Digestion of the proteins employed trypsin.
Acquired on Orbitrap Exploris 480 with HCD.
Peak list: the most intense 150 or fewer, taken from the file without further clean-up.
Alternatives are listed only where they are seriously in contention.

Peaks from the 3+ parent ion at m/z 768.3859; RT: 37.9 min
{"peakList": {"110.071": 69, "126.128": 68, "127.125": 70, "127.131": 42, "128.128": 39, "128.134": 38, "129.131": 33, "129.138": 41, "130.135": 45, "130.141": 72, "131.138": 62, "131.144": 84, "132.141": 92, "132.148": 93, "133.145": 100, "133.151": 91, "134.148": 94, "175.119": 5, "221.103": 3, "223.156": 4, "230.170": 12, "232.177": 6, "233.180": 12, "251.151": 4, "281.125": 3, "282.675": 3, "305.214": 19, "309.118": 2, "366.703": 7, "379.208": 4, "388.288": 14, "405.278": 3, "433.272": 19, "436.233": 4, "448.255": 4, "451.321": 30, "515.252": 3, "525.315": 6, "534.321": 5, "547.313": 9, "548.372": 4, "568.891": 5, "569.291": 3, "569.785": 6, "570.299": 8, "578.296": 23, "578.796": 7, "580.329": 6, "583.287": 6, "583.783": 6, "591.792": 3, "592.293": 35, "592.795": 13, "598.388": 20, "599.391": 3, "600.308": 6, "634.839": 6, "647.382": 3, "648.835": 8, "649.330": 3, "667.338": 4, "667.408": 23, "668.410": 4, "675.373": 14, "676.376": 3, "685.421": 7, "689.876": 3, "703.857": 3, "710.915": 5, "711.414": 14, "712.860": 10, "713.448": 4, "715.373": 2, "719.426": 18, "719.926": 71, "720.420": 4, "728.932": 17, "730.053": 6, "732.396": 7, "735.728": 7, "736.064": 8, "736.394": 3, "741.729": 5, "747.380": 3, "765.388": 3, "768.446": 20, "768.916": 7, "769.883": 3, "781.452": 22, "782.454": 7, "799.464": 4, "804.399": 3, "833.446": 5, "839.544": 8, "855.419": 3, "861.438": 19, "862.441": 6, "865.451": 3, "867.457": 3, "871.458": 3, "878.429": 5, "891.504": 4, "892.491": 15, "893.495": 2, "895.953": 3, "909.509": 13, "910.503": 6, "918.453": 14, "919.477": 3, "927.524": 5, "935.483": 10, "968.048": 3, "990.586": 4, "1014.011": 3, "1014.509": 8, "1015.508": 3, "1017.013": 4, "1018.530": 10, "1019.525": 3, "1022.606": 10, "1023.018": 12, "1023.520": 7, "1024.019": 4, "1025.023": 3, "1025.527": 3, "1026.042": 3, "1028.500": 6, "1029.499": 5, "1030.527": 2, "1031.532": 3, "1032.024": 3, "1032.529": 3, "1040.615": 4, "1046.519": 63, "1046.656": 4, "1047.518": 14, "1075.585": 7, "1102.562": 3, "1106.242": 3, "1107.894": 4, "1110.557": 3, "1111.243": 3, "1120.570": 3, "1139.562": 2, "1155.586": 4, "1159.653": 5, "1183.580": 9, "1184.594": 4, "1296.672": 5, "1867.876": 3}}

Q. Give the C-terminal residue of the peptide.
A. Residue: lysine (K).

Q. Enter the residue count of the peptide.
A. A total of 14 residues.

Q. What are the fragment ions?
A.
m/z 451.321: y1 +K(+304.21)
m/z 598.388: y2 +F
m/z 765.388: y3 +S(+79.97)
m/z 1120.570: y6 +LQN
m/z 433.272: b1 +(+304.21)-Q
m/z 547.313: b2 +N
m/z 675.373: b3 +Q
m/z 732.396: b4 +G
m/z 861.438: b5 +E
m/z 918.453: b6 +G
m/z 1046.519: b7 +Q
m/z 1183.580: b8 +H
m/z 592.293: b8 2+
m/z 1296.672: b9 +L
m/z 648.835: b9 2+
m/z 712.860: b10 2+ +Q
m/z 667.408: y3-H3PO4
m/z 747.380: y3-H2O
m/z 781.452: y4-H3PO4
m/z 909.509: y5-H3PO4
m/z 1022.606: y6-H3PO4
m/z 1102.562: y6-H2O
m/z 1159.653: y7-H3PO4
m/z 580.329: y7-H3PO4 2+
m/z 715.373: b4-NH3
m/z 1028.500: b7-H2O
m/z 583.287: b8-H2O 2+
m/z 703.857: b10-H2O 2+
m/z 804.399: b12-H3PO4 2+
m/z 405.278: a1
m/z 647.382: a3
m/z 833.446: a5
m/z 1018.530: a7
m/z 1155.586: a8
m/z 735.728: precursor-H3PO4 3+
m/z 223.156: internal HL-CO
m/z 251.151: internal HL
m/z 379.208: internal QHL
m/z 436.233: internal GQHL
m/z 110.071: Imm-H
m/z 305.214: tag ion
m/z 126.128: reporter
m/z 127.125: reporter
m/z 127.131: reporter
m/z 128.128: reporter
m/z 128.134: reporter
m/z 129.131: reporter
m/z 129.138: reporter
m/z 130.135: reporter
m/z 130.141: reporter
m/z 131.138: reporter
m/z 131.144: reporter
m/z 132.141: reporter
m/z 132.148: reporter
m/z 133.145: reporter
m/z 133.151: reporter
m/z 134.148: reporter
m/z 583.783: b8-H2O 2+ isotope
m/z 592.795: b8 2+ isotope
m/z 599.391: y2 isotope
m/z 668.410: y3-H3PO4 isotope
m/z 676.376: b3 isotope
m/z 736.064: precursor-H3PO4 3+ isotope
m/z 736.394: precursor-H3PO4 3+ 2nd isotope
m/z 782.454: y4-H3PO4 isotope
m/z 862.441: b5 isotope
m/z 1019.525: a7 isotope
m/z 1029.499: b7-H2O isotope
m/z 1047.518: b7 isotope

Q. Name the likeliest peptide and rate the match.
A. (+304.21)-QNQGEGQHLQNS(+79.97)FK(+304.21)
Confidence: confident

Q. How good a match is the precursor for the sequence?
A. The computed m/z is 768.3857; the error is therefore +0.3 ppm.

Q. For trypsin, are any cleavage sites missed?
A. Count: 0.

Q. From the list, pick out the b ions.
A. b1, b2, b3, b4, b5, b6, b7, b8, b9 and b10.

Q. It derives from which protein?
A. Protein Daple (CCDC88C, Q9P219), residues 1012 to 1025.